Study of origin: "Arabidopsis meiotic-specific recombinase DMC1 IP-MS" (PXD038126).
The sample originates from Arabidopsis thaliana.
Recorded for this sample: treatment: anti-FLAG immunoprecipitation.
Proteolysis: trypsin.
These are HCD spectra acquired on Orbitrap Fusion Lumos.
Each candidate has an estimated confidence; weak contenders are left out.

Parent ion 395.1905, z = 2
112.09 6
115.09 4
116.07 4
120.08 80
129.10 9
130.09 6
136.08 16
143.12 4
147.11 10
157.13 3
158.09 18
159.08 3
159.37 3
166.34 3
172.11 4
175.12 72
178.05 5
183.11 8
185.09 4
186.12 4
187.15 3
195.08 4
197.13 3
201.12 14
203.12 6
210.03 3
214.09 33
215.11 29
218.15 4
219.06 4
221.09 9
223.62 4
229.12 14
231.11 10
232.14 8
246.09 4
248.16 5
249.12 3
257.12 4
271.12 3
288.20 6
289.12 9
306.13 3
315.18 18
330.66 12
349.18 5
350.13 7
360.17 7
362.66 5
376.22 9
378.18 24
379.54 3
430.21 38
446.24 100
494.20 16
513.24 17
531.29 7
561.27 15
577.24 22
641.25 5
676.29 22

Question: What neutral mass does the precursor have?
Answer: 788.366 Da, the result of (m/z minus 1.00728) times 2.

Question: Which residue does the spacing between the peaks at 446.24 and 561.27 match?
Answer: The distance between the peaks is 115.03, which fits the residue mass of aspartate (D), 115.03.

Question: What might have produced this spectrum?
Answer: LDDPSSR [probable, 95%]

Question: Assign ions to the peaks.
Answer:
m/z 175.12: y1
m/z 349.18: y3
m/z 446.24: y4
m/z 223.62: y4++
m/z 561.27: y5
m/z 676.29: y6
m/z 229.12: b2
m/z 158.09: y1-NH3
m/z 201.12: a2
m/z 112.09: immonium R-NH3

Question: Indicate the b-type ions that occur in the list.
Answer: b2.

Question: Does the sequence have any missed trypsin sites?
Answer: No missed cleavages.

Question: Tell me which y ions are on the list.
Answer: y1, y3, y4, y5 and y6.

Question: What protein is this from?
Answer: Embryo-specific protein ATS3A (ATS3A, Q681K2), residues 85 to 91; the same sequence is also encoded elsewhere (other genes: 3).